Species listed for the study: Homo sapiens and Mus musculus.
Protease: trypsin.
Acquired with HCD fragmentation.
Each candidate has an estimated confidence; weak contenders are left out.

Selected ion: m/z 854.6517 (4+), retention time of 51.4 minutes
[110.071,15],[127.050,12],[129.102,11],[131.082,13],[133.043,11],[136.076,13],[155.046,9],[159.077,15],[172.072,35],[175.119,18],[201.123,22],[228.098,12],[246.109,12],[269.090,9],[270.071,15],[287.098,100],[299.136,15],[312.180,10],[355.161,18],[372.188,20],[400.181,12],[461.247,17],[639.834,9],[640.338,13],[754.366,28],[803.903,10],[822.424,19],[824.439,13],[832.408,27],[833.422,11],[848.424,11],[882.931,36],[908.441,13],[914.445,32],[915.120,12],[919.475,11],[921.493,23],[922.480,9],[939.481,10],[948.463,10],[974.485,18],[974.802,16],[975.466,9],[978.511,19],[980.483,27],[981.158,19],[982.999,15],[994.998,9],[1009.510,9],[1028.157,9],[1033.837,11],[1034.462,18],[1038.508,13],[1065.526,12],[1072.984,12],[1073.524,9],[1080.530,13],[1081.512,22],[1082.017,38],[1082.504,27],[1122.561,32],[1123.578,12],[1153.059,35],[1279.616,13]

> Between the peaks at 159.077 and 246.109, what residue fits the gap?
Peak-to-peak difference 87.032; matches serine (S), residue mass 87.032.

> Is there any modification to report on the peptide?
Yes (carbamidomethylation on C5).

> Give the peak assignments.
110.071 → imm. H
131.082 → a2
133.043 → imm. C(cam)
159.077 → b2
175.119 → y1
228.098 → b3-H2O
246.109 → b3
299.136 → b4-H2O
400.181 → internal-GDVQ
639.834 → y11++
640.338 → y11++ isotope
754.366 → y14++
803.903 → y15++
832.408 → y16++
833.422 → y7-H2O
848.424 → y24+++
882.931 → y17++
914.445 → y26+++
922.480 → y8
939.481 → y18++
974.485 → y19-NH3++
980.483 → y28+++
982.999 → y19++
1033.837 → y29+++
1153.059 → y22++

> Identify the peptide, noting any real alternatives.
SASAC[Carbamidomethyl]PTPTHTPQDSLTGVGGDVQEAFAQSSRR
P(correct): 0.99

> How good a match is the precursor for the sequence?
The theoretical m/z is 854.6537, which gives an error of -2.4 ppm.

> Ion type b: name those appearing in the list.
b2 and b3.

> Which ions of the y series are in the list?
y1, y8, y11, y14, y15, y16, y17, y18, y19, y22, y24, y26, y28 and y29.

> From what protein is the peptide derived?
Dystrobrevin alpha (Dtna, Q9D2N4, Mus musculus), residues 583 to 615.